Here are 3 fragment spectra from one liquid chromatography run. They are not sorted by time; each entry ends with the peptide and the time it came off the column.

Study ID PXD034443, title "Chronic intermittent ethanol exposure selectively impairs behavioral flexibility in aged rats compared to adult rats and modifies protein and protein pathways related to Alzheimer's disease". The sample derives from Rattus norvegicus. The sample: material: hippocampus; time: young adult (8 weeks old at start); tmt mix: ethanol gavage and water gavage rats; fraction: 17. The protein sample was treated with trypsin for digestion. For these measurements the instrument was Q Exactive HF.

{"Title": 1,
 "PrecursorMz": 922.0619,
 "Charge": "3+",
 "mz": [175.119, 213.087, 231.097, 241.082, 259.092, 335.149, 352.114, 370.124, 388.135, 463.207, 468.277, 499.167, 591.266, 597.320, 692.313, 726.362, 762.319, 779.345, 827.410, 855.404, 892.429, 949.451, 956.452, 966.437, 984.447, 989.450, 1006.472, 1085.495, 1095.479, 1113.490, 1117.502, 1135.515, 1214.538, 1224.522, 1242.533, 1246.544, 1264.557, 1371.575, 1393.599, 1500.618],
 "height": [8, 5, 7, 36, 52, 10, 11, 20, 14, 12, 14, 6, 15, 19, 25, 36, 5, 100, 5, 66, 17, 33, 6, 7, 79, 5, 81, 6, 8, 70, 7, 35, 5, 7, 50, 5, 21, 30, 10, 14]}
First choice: [+304.2071]-YEEEEEEEEEEGGISTQQC[+57.0215]R
Confidence in the match: 99%
Annotation:
  175.119 y1
  231.097 int(EE-CO)
  241.082 int(EE-H2O)
  259.092 int(EE)
  335.149 y2
  370.124 int(EEE-H2O)
  388.135 int(EEE)
  463.207 y3
  468.277 b1
  591.266 y4
  597.320 b2
  692.313 y5
  726.362 b3
  762.319 y6-NH3
  779.345 y6
  827.410 a4
  855.404 b4
  892.429 y7
  949.451 y8
  956.452 a5
  966.437 b5-H2O
  984.447 b5
  989.450 y9-NH3
  1006.472 y9
  1085.495 a6
  1095.479 b6-H2O
  1113.490 b6
  1117.502 y10-H2O
  1135.515 y10
  1214.538 a7
  1224.522 b7-H2O
  1242.533 b7
  1246.544 y11-H2O
  1264.557 y11
  1371.575 b8
  1393.599 y12
  1500.618 b9
Recorded at 43.3 min

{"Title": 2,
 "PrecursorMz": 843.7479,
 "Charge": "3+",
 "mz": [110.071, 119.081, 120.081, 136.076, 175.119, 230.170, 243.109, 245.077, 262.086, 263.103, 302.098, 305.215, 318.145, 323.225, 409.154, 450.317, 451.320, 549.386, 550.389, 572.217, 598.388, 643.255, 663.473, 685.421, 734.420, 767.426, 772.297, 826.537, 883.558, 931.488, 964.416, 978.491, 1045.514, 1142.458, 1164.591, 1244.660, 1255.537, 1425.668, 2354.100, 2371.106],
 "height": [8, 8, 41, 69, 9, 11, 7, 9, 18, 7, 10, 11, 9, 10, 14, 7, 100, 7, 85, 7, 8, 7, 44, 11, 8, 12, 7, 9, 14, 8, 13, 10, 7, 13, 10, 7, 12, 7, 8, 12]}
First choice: TC[+57.0215]FYAEQGGQIFDEGYLVK[+304.2071]
Confidence in the match: 99%
Annotation:
  120.081 immonium F
  136.076 immonium Y
  243.109 int(QGG)
  245.077 int(DE)
  262.086 b2
  263.103 int(FD)
  302.098 int(DEG)
  305.215 tag ion
  409.154 b3
  451.320 y1
  550.389 y2
  572.217 b4
  643.255 b5
  663.473 y3
  772.297 b6
  826.537 y4
  883.558 y5
  1142.458 b10
  1255.537 b11
Recorded at 84.2 min

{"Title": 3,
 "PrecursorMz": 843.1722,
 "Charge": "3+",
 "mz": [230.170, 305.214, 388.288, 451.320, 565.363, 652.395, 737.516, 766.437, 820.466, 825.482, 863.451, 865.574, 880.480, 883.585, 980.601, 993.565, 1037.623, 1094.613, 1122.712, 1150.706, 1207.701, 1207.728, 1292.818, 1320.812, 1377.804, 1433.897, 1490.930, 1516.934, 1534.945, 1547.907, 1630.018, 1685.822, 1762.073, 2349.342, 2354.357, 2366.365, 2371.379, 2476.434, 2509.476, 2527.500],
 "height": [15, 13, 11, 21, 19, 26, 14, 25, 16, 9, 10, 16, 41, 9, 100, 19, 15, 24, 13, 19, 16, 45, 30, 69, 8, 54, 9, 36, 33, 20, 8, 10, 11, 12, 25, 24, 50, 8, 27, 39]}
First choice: [+304.2071]-K[+304.2071]QN[+0.9840]GIGILTLNNSNK[+304.2071]
Confidence in the match: 99%
Annotation:
  305.214 tag ion
  451.320 y1
  565.363 y2
  652.395 y3
  737.516 b1
  766.437 y4
  863.451 y5-NH3
  865.574 b2
  880.480 y5
  980.601 b3
  993.565 y6
  1037.623 b4
  1094.613 y7
  1122.712 a5
  1150.706 b5
  1207.701 y8
  1207.728 b6
  1292.818 a7
  1320.812 b7
  1377.804 y10
  1433.897 b8
  1516.934 b9-H2O
  1534.945 b9
  1547.907 y12
  1630.018 b10-H2O
  1762.073 b11
  2527.500 precursor
Recorded at 65.6 min